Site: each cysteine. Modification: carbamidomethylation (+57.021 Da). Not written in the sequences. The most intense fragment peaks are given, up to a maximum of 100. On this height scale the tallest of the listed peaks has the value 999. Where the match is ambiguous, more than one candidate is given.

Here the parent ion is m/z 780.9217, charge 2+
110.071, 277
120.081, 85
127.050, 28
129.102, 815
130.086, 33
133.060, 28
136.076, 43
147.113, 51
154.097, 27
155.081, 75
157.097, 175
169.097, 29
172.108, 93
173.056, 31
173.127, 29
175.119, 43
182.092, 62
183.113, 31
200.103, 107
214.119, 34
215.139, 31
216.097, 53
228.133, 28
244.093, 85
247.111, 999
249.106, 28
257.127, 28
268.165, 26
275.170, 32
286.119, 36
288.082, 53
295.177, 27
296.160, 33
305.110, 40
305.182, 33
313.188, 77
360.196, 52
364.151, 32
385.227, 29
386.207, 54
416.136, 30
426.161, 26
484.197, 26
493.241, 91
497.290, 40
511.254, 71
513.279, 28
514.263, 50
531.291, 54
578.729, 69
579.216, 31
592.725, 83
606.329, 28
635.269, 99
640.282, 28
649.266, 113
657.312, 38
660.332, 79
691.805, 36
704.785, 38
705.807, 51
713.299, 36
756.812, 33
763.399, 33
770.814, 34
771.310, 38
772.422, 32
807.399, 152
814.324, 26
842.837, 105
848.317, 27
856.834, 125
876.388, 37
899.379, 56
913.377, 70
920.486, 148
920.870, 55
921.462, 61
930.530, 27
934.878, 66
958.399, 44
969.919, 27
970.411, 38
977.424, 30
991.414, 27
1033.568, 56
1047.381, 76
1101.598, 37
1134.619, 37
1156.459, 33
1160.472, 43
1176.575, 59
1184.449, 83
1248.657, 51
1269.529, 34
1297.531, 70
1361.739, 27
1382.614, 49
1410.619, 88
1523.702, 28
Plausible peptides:
  QALNTLLFEQQQK | 99%
Elemental formula: C69H113N19O22
Theoretical neutral mass: 1559.8308 Da
Share of listed intensity explained: 31%
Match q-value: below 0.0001
From protein: Solute carrier family 38 member 10 (Slc38a10, Q5I012)
Residues: 294-306
Taxon: Mus musculus
Peak labels: 147.113 y1, 275.170 y2, 531.291 y4, 660.332 y5, 807.399 y6, 920.486 y7, 1033.568 y8, 1134.619 y9, 1248.657 y10, 1361.739 y11, 200.103 b2, 313.188 b3, 129.102 y1-H2O, 130.086 y1-NH3, 386.207 y3-NH3, 513.279 y4-H2O, 514.263 y4-NH3, 182.092 b2-H2O, 295.177 b3-H2O, 296.160 b3-NH3, 511.254 b5-NH3, 172.108 a2, 120.081 immonium F

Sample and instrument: Species: Mus musculus. The digesting enzyme was trypsin. Peptides were fragmented with HCD and the spectra were recorded on Orbitrap Exploris 480.